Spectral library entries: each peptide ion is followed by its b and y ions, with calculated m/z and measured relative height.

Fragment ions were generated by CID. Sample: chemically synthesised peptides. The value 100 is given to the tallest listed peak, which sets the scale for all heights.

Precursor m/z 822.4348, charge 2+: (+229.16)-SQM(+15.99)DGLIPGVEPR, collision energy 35
pic 272.172 / 25 y(2); pic 654.357 / 69 y(6)
pic 707.323 / 75 b(4); pic 767.441 / 12 y(7)
pic 877.429 / 12 b(6); pic 937.547 / 100 y(9)
pic 990.513 / 50 b(7); pic 1372.698 / 31 b(11)

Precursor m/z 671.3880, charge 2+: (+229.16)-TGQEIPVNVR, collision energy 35
pic 274.187 / 3 y(2); pic 331.218 / 10 b(1)
pic 388.239 / 9 b(2); pic 487.299 / 2 y(4)
pic 506.283 / 1 y(9)(2+); pic 516.298 / 14 b(3)
pic 584.352 / 63 y(5); pic 645.341 / 83 b(4)
pic 697.436 / 46 y(6); pic 758.425 / 100 b(5)
pic 826.478 / 15 y(7); pic 855.477 / 3 b(6)
pic 954.546 / 23 b(7); pic 1011.558 / 34 y(9)
pic 1068.589 / 22 b(8); pic 1167.657 / 24 b(9)

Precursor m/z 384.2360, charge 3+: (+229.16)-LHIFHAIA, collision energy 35
pic 203.139 / 4 y(2); pic 240.660 / 7 b(2)(2+)
pic 336.197 / 9 y(6)(2+); pic 343.254 / 2 b(1)
pic 370.736 / 2 b(4)(2+); pic 439.266 / 28 b(5)(2+)
pic 474.784 / 100 b(6)(2+); pic 480.313 / 7 b(2)
pic 531.327 / 17 b(7)(2+)

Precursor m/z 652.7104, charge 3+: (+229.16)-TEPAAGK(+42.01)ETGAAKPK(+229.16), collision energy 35
pic 188.642 / 3 y(1)(2+); pic 301.215 / 7 y(3)(2+)
pic 331.218 / 8 b(1); pic 336.734 / 9 y(4)(2+)
pic 372.252 / 7 y(5)(2+); pic 376.276 / 37 y(1)
pic 400.763 / 18 y(6)(2+); pic 451.287 / 48 y(7)(2+)
pic 460.260 / 20 b(2); pic 463.761 / 20 b(7)(2+)
pic 473.328 / 79 y(2); pic 515.808 / 35 y(8)(2+)
pic 528.282 / 32 b(8)(2+); pic 557.313 / 35 b(3)
pic 578.806 / 36 b(9)(2+); pic 600.861 / 37 y(9)(2+)
pic 601.423 / 43 y(3); pic 607.317 / 39 b(10)(2+)
pic 628.350 / 58 b(4); pic 629.372 / 69 y(10)(2+)
pic 642.835 / 38 b(11)(2+); pic 664.890 / 10 y(11)(2+)
pic 672.461 / 30 y(4); pic 678.354 / 5 b(12)(2+)
pic 699.387 / 46 b(5); pic 700.409 / 17 y(12)(2+)
pic 742.401 / 100 b(13)(2+); pic 743.498 / 87 y(5)
pic 748.935 / 40 y(13)(2+); pic 756.409 / 23 b(6)
pic 790.928 / 12 b(14)(2+); pic 800.519 / 39 y(6)
pic 813.457 / 21 y(14)(2+); pic 901.567 / 86 y(7)
pic 926.514 / 21 b(7); pic 1030.609 / 10 y(8)
pic 1055.557 / 17 b(8); pic 1156.605 / 2 b(9)
pic 1213.626 / 2 b(10); pic 1284.663 / 1 b(11)

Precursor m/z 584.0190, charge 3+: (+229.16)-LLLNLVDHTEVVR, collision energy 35
pic 175.119 / 5 y(1); pic 274.187 / 3 y(2)
pic 343.254 / 5 b(1); pic 370.706 / 36 y(6)(2+)
pic 373.256 / 14 y(3); pic 428.220 / 23 y(7)(2+)
pic 456.338 / 22 b(2); pic 477.754 / 18 y(8)(2+)
pic 502.298 / 26 y(4); pic 534.296 / 10 y(9)(2+)
pic 569.422 / 29 b(3); pic 574.355 / 22 b(8)(2+)
pic 603.346 / 74 y(5); pic 624.879 / 17 b(9)(2+)
pic 647.859 / 2 y(11)(2+); pic 683.465 / 100 b(4)
pic 689.401 / 19 b(10)(2+); pic 704.401 / 3 y(12)(2+)
pic 738.935 / 27 b(11)(2+); pic 740.405 / 47 y(6)
pic 788.469 / 19 b(12)(2+); pic 796.549 / 72 b(5)
pic 855.432 / 92 y(7); pic 895.618 / 25 b(6)
pic 954.500 / 18 y(8); pic 1010.645 / 44 b(7)
pic 1067.584 / 2 y(9)

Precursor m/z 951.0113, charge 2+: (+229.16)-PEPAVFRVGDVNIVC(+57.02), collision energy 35
pic 327.223 / 1 b(1); pic 391.201 / 3 y(3)
pic 456.266 / 26 b(2); pic 513.800 / 13 b(7)(2+)
pic 553.318 / 4 b(3); pic 563.335 / 4 b(8)(2+)
pic 589.803 / 1 y(10)(2+); pic 591.845 / 3 b(9)(2+)
pic 604.312 / 4 y(5); pic 624.355 / 6 b(4)
pic 639.337 / 3 y(11)(2+); pic 649.359 / 69 b(10)(2+)
pic 674.856 / 4 y(12)(2+); pic 698.893 / 7 b(11)(2+)
pic 719.339 / 4 y(6); pic 723.424 / 10 b(5)
pic 755.914 / 59 b(12)(2+); pic 776.361 / 23 y(7)
pic 787.903 / 7 y(14)(2+); pic 812.456 / 34 b(13)(2+)
pic 861.991 / 100 b(14)(2+); pic 870.492 / 17 b(6)
pic 875.429 / 19 y(8); pic 1026.593 / 4 b(7)
pic 1031.530 / 4 y(9); pic 1125.662 / 3 b(8)
pic 1178.599 / 7 y(10); pic 1182.683 / 3 b(9)
pic 1277.667 / 3 y(11); pic 1297.710 / 6 b(10)
pic 1348.704 / 1 y(12); pic 1396.779 / 3 b(11)
pic 1445.757 / 31 y(13); pic 1510.822 / 3 b(12)
pic 1574.800 / 1 y(14); pic 1623.906 / 1 b(13)

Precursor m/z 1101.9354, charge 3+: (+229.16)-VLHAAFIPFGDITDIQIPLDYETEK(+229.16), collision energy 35
pic 376.276 / 2 y(1); pic 434.766 / 1 b(6)(2+)
pic 491.308 / 1 b(7)(2+); pic 505.318 / 1 y(2)
pic 579.382 / 2 b(3); pic 606.366 / 3 y(3)
pic 612.321 / 8 y(8)(2+); pic 613.368 / 1 b(9)(2+)
pic 650.419 / 2 b(4); pic 668.864 / 2 y(9)(2+)
pic 699.393 / 4 b(11)(2+); pic 721.456 / 2 b(5)
pic 735.409 / 3 y(4); pic 755.935 / 4 b(12)(2+)
pic 806.458 / 2 b(13)(2+); pic 863.972 / 18 b(14)(2+)
pic 868.524 / 6 b(6); pic 898.472 / 6 y(5)
pic 920.514 / 12 b(15)(2+); pic 981.608 / 28 b(7)
pic 984.543 / 36 b(16)(2+); pic 1013.499 / 5 y(6)
pic 1041.085 / 40 b(17)(2+); pic 1126.583 / 2 y(7)
pic 1146.154 / 2 b(19)(2+); pic 1162.099 / 8 y(18)(2+)
pic 1203.667 / 5 b(20)(2+); pic 1223.636 / 100 y(8)
pic 1225.729 / 16 b(9); pic 1285.199 / 2 b(21)(2+)
pic 1336.720 / 14 y(9); pic 1349.720 / 3 b(22)(2+)
pic 1397.778 / 2 b(11); pic 1400.244 / 1 b(23)(2+)
pic 1464.778 / 13 y(10); pic 1510.862 / 2 b(12)
pic 1577.862 / 2 y(11); pic 1692.889 / 2 y(12)
pic 1793.937 / 2 y(13); pic 1840.021 / 1 b(15)

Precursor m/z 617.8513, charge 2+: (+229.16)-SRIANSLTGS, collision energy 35
pic 264.119 / 6 y(3); pic 317.202 / 3 b(1)
pic 377.203 / 3 y(4); pic 386.237 / 26 b(5)(2+)
pic 429.753 / 35 b(6)(2+); pic 464.235 / 6 y(5)
pic 473.303 / 19 b(2); pic 486.295 / 87 b(7)(2+)
pic 536.819 / 100 b(8)(2+); pic 565.330 / 84 b(9)(2+)
pic 578.278 / 16 y(6); pic 586.387 / 29 b(3)
pic 657.424 / 10 b(4); pic 762.399 / 3 y(8)
pic 771.467 / 10 b(5); pic 858.500 / 13 b(6)
pic 918.500 / 6 y(9); pic 971.584 / 35 b(7)
pic 1072.631 / 6 b(8)

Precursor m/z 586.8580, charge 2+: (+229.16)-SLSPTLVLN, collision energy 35
pic 246.145 / 5 y(2); pic 345.213 / 48 y(3)
pic 430.286 / 24 b(2); pic 458.297 / 57 y(4)
pic 517.318 / 4 b(3); pic 559.345 / 100 y(5)
pic 614.371 / 1 b(4); pic 656.398 / 2 y(6)
pic 715.419 / 1 b(5); pic 828.503 / 6 b(6)
pic 927.571 / 16 b(7); pic 1040.655 / 3 b(8)

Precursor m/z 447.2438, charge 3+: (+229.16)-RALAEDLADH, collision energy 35
pic 156.077 / 9 y(1); pic 271.104 / 3 y(2)
pic 342.141 / 1 y(3); pic 386.271 / 6 b(1)
pic 442.211 / 10 y(8)(2+); pic 443.253 / 8 b(6)(2+)
pic 455.225 / 2 y(4); pic 499.795 / 6 b(7)(2+)
pic 535.314 / 13 b(8)(2+); pic 570.393 / 2 b(3)
pic 592.827 / 100 b(9)(2+)

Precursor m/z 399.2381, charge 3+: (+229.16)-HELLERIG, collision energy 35
pic 184.118 / 5 b(1)(2+); pic 189.123 / 1 y(2)
pic 248.639 / 37 b(2)(2+); pic 294.179 / 17 y(5)(2+)
pic 305.182 / 68 b(3)(2+); pic 345.224 / 14 y(3)
pic 350.721 / 8 y(6)(2+); pic 361.724 / 22 b(4)(2+)
pic 367.229 / 47 b(1); pic 415.243 / 2 y(7)(2+)
pic 426.245 / 5 b(5)(2+); pic 474.267 / 72 y(4)
pic 496.272 / 60 b(2); pic 504.295 / 5 b(6)(2+)
pic 560.837 / 2 b(7)(2+); pic 587.351 / 100 y(5)
pic 609.356 / 32 b(3); pic 700.435 / 14 y(6)
pic 722.440 / 1 b(4); pic 829.478 / 1 y(7)